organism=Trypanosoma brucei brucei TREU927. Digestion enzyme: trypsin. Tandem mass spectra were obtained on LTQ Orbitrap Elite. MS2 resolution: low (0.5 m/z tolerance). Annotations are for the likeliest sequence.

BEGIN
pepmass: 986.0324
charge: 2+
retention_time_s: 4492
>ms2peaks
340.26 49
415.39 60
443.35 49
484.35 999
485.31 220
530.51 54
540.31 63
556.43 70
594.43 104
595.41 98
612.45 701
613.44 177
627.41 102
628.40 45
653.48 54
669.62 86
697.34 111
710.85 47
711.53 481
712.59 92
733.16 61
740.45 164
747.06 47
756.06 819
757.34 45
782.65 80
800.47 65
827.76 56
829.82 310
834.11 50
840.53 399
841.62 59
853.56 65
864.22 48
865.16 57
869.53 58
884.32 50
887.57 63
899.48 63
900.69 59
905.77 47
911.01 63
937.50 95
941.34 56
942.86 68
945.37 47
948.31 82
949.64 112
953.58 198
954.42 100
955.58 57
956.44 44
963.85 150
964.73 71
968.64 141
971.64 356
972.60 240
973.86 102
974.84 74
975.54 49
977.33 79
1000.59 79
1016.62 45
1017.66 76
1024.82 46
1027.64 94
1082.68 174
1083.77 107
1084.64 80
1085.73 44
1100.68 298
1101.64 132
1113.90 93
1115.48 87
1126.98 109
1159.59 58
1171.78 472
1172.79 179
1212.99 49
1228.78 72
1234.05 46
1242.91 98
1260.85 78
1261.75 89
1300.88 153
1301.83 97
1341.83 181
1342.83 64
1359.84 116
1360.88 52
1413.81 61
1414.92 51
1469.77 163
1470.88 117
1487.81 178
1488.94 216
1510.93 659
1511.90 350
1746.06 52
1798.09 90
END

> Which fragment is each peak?
  443.35 b4-H2O
  484.35 y4
  485.31 y4 13C
  530.51 a5
  540.31 b5-H2O
  594.43 y5-H2O
  612.45 y5
  613.44 y5 13C
  653.48 b6-H2O
  711.53 y6
  712.59 y6 13C
  756.06 y13 2+
  782.65 b7-H2O
  800.47 b7
  829.82 y14 2+
  840.53 y7
  841.62 y7 13C
  853.56 b8-H2O
  953.58 y8-H2O
  954.42 y8-H2O 13C
  971.64 y8
  972.60 y8 13C
  1000.59 b9
  1082.68 y9-H2O
  1083.77 y9-H2O 13C
  1100.68 y9
  1101.64 y9 13C
  1171.78 y10
  1172.79 y10 13C
  1300.88 y11
  1301.83 y11 13C
  1341.83 b12-H2O
  1342.83 b12-H2O 13C
  1359.84 b12
  1360.88 b12 13C
  1413.81 y12
  1414.92 y12 13C
  1469.77 b13-H2O
  1470.88 b13-H2O 13C
  1487.81 b13
  1510.93 y13
  1511.90 y13 13C

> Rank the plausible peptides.
LLSFPLEAEMEVQPLVR [99%]

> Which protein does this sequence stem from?
Pentapeptide repeat-containing protein (Tb10.6k15.3060, Q38AK5), residues 61 to 77.

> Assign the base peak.
The ion y4 gives the peak at m/z 484.35; it corresponds to the last 4 residues (PLVR), charge 1+.

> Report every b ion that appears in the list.
b7, b9, b12 and b13.